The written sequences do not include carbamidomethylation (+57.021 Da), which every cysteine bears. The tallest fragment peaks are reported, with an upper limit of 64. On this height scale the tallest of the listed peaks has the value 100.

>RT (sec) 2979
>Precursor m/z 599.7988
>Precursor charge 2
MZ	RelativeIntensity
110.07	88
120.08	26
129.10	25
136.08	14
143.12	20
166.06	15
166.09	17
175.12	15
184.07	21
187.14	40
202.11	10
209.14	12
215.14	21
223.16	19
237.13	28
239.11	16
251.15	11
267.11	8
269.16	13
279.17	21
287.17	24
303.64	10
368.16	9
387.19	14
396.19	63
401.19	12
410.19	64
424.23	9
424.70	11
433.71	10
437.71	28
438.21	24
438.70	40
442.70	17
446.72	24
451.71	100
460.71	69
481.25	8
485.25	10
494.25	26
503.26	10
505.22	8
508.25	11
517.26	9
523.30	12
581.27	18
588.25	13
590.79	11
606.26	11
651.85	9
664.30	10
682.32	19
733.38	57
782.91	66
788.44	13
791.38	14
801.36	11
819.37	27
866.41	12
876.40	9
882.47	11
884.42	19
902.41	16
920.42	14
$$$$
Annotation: 451.71 is b9-H2O^2+, 110.07 is H immonium, 460.71 is b9^2+, 410.19 is b8^2+, 187.14 is int. TL-CO, 819.37 is b8, 120.08 is F immonium, 279.17 is y2, 184.07 is b3-H2O, 215.14 is int. TL, 884.42 is y7, 223.16 is int. IH-CO, 682.32 is b7, 581.27 is b6, 166.09 is y1, 902.41 is b9-H2O, 239.11 is int. TH, 791.38 is a8, 920.42 is b9, 866.41 is y7-H2O, 401.19 is b8-H2O^2+, 508.25 is b10-H2O^2+, 590.79 is precursor-H2O^2+, 251.15 is int. IH, 801.36 is b8-H2O, 433.71 is y7-H2O^2+, 664.30 is b7-H2O, 517.26 is b10^2+, 368.16 is int. HET, 505.22 is int. HETH, 267.11 is int. HE
Interpretation: GSGIHETHTLF
Reliability: very high, 99%
Calculated mass: 1197.5778 Da; Error: +4.3 ppm; Matched intensity: 53%; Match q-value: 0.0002; Observed mass: 1197.583 Da; Specificity: one end was not made by the enzyme; Residues the ladder does not order: G1-I4, H5-E6

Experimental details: Proteins were subjected to digestion with trypsin. Instrument = Orbitrap Exploris 480; fragmentation = HCD.